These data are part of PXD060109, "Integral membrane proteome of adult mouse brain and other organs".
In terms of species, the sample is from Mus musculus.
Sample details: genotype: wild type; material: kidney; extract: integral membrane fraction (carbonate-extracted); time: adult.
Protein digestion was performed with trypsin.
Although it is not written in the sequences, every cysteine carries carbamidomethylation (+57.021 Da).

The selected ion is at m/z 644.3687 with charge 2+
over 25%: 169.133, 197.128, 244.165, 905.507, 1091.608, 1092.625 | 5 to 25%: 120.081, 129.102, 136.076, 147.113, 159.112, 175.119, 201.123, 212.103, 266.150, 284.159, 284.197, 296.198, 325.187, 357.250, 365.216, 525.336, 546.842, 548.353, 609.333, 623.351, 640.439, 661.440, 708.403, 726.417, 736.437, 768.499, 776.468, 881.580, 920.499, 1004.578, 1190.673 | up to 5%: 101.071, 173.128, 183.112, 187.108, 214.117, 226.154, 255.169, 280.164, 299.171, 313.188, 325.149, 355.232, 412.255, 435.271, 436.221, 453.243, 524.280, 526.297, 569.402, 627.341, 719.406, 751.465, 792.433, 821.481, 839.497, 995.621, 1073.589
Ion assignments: y1 at 175.119, y3 at 435.271, y4 at 548.353, y5 at 661.440, y6 at 776.468, y7 at 905.507, y8 at 1004.578, y9 at 1091.608, y10 at 1190.673, b2 at 197.128, b3 at 284.159, y9-H2O at 1073.589, b3-H2O at 266.150, b4-H2O at 365.216, a2 at 169.133, int. VS-CO at 159.112, int. VS at 187.108, imm F at 120.081
Proposed peptides:
1) PVSVEDLLFIR | 99%
Formula: C60H98N14O17
Precursor mass error: -0.5 ppm
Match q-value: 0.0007
Taxon: Mus musculus
Observed mass: 1286.723 Da
Cleavage: one end was not made by the enzyme
Order taken from the database: F9-I10